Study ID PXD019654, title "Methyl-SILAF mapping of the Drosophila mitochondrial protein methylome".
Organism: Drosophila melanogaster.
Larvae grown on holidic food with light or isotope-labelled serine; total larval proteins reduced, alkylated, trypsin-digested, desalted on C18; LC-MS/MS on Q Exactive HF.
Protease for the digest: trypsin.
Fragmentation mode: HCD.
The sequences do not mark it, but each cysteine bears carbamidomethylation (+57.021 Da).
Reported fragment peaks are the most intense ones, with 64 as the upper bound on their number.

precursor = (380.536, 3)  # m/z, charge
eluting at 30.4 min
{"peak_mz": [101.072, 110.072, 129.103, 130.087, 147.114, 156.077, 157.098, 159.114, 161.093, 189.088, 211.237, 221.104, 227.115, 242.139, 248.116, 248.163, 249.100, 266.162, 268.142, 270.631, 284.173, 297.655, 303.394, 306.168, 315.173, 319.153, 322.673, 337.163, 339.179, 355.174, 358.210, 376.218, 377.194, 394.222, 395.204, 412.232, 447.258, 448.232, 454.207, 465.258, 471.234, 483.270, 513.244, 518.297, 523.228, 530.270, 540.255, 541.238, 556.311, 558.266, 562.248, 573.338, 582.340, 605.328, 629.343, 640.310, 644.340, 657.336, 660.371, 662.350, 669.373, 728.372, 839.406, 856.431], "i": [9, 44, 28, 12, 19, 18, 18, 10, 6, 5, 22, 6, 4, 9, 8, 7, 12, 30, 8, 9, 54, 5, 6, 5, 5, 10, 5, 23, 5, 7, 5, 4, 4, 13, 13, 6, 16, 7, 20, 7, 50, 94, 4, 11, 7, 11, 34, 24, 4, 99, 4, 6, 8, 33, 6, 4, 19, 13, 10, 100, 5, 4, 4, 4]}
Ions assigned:
147.114: y_1 +K
284.173: y_2 +H
412.232: y_3 +Q
483.270: y_4 +A
242.139: y_4 2+
582.340: y_5 +V
669.373: y_6 +S
471.234: b_4
558.266: b_5 +S
657.336: b_6 +V
728.372: b_7 +A
856.431: b_8 +Q
129.103: y_1-H2O
130.087: y_1-NH3
266.162: y_2-H2O
394.222: y_3-H2O
395.204: y_3-NH3
465.258: y_4-H2O
268.142: b_2-NH3
339.179: b_3-NH3
454.207: b_4-NH3
227.115: b_4-H2O 2+
540.255: b_5-H2O
541.238: b_5-NH3
270.631: b_5-H2O 2+
640.310: b_6-NH3
839.406: b_8-NH3
101.072: a_1
530.270: a_5
629.343: a_6
337.163: internal AQH
110.072: H immonium
First choice: QRADSVAQHK
Certainty: confident
Theoretical neutral mass: 1138.5843 Da
Matched intensity: 63%
Backbone bonds with an ion: 6 of 9
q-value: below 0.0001
Species: Drosophila melanogaster
Stretches of unproven order: Q1-D4
Probably mixed in: VGSAAQTK (2+, m/z 381.21): b_2 157.098, y_2 248.163, y_3 376.218, y_4 447.258, y_5 518.297, y_6 605.328, y_7 662.350